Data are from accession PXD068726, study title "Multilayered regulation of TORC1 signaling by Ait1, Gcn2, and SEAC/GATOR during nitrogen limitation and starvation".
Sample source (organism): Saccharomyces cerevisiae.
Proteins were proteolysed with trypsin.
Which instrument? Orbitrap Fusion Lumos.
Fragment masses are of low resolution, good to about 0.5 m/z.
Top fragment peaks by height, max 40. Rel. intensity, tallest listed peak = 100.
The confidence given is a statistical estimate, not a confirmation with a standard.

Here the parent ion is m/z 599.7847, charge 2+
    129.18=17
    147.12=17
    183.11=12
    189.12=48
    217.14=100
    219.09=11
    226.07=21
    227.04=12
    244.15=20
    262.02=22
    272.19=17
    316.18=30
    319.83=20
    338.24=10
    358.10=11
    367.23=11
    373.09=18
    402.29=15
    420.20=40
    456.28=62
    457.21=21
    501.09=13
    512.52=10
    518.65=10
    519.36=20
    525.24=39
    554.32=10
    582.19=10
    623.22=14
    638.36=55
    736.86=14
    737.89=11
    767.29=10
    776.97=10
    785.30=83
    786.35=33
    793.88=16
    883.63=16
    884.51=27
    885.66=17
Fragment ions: y2 272.19 | y4 456.28 | y5 623.22 | b2 217.14 | b3 316.18 | y5-H3PO4 525.24 | y6-H3PO4 638.36 | y6-H3PO4²⁺ 319.83 | y7-H3PO4 785.30 | y8-H3PO4 884.51 | a2 189.12 | y4 13C 457.21 | y7-H3PO4 13C 786.35 | y8-H3PO4 13C 885.66
Peptide matches:
* SEVFLS[Phospho]PSPR 98%
PTMs: phosphorylation on S6
Calculated mass: 1197.5431 Da
Precursor error: +9.8 ppm
Matched intensity: 59%
Cleavages seen: 5 of 9
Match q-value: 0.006
Taxon: Saccharomyces cerevisiae
Measured neutral mass: 1197.555 Da
Residues whose order the peaks leave open: S1-E2, F4-L5, P7-S8, P9-R10